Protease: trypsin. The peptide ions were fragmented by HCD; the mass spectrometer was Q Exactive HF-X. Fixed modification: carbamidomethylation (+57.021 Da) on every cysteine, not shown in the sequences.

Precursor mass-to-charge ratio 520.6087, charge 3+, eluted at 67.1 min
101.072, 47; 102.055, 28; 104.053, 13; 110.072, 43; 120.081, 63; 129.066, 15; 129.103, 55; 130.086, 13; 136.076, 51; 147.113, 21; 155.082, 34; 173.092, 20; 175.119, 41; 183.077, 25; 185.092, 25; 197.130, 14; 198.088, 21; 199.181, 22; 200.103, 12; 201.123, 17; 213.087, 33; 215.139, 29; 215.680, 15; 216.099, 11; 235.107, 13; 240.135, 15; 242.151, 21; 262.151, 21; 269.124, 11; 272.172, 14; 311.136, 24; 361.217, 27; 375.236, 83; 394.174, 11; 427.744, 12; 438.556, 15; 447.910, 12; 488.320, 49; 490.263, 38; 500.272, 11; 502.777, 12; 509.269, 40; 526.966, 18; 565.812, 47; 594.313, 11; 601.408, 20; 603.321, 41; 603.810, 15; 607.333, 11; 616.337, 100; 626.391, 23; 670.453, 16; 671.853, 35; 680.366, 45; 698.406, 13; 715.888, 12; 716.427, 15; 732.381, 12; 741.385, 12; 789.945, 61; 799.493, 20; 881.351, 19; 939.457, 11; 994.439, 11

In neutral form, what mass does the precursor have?
Result 1558.804 Da; calc: (m/z − 1.00728) × 3.

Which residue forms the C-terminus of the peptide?
Arginine (R)

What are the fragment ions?
175.119 -> y1, 361.217 -> y3, 490.263 -> y4, 732.381 -> y6, 509.269 -> y8^2, 565.812 -> y9^2, 616.337 -> y10^2, 680.366 -> y11^2, 715.888 -> y12^2, 607.333 -> y10-18^2, 671.853 -> y11-17^2, 183.077 -> b2-18, 311.136 -> b3-18, 939.457 -> b8-18, 102.055 -> a1, 173.092 -> a2, 101.072 -> immonium Q

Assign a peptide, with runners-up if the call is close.
EAQTLREELESVR
Certainty: high

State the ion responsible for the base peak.
The peak at m/z 616.337 is the ion y10^2, which here means the last 10 residues (TLREELESVR), charge 2+.

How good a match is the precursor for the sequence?
Compared with the calculated m/z (520.6056), the error amounts to +5.9 ppm.

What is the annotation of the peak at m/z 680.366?
The signal at m/z 680.366 corresponds to y11^2, namely the last 11 residues (QTLREELESVR), charge 2+.